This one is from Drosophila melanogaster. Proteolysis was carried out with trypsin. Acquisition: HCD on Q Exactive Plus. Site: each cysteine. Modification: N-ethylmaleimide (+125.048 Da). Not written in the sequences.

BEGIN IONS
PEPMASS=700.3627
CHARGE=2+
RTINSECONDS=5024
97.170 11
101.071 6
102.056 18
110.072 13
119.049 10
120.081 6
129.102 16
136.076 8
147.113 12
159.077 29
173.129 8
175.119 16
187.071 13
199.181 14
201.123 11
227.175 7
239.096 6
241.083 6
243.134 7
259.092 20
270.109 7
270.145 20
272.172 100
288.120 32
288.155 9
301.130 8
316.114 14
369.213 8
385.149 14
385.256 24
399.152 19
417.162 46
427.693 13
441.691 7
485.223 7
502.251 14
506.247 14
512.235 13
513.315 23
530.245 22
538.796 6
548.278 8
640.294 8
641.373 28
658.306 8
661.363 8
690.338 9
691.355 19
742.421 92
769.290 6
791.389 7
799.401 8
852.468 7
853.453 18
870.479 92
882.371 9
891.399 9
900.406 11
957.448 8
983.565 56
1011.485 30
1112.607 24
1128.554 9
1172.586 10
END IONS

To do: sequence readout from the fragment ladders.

Neutral precursor mass: 1398.711 Da, from m/z 700.3627 at charge 2+.

The y series goes from the C-terminus, and its starting value is water plus a proton (19.018):
y1 175.119: +156.101 = R
y2 272.172: +97.053 = P
y3 385.256: +113.084 = L/I
y4 513.315: +128.059 = Q
y5 641.373: +128.058 = Q
y6 742.421: +101.048 = T
y7 870.479: +128.058 = Q
y8 983.565: +113.086 = L/I
y9 1112.607: +129.042 = E
Final y -> MH+: 287.11 = a mass that would fit T + W

From a start of one proton (1.007), the b ions read from the N-terminal end:
b2 159.077: +158.070 = a mass that would fit A + S, or G + T
b3 288.120: +129.043 = E
b4 417.162: +129.042 = E
b5 530.245: +113.083 = L/I
b6 658.306: +128.061 = Q
b? 1128.554: +470.248 = an unassigned stretch
Mass difference, last b ion to MH+ minus H2O: 253.15 = a mass that would fit P + R

Putting the steps together: <gap 158.070>EELQTQQLPR. This is not a full sequence. L is written for L/I.

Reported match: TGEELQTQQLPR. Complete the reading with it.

TG accounts for the 158.070 gap (calc. 158.069).
Its calculated mass is 1398.710 Da, and the precursor gives 1398.711.

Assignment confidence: 0.99
Explained peaks: y1 (175.119) | y2 (272.172) | y3 (385.256) | y4 (513.315) | y5 (641.373) | y6 (742.421) | y7 (870.479) | y8 (983.565) | y9 (1112.607) | b2 (159.077) | b3 (288.120) | b4 (417.162) | b5 (530.245) | b6 (658.306) | b10 (1128.554) | y7-H2O (852.468) | y7-NH3 (853.453) | b3-H2O (270.109) | b4-H2O (399.152) | b5-H2O (512.235) | b6-H2O (640.294) | a5 (502.251) | prec-H2O++ (691.355) | internal GE (187.071) | internal EE-H2O (241.083) | internal EL (243.134) | internal EE (259.092) | internal GEE (316.114) | imm(Q) (101.071) | imm(E) (102.056)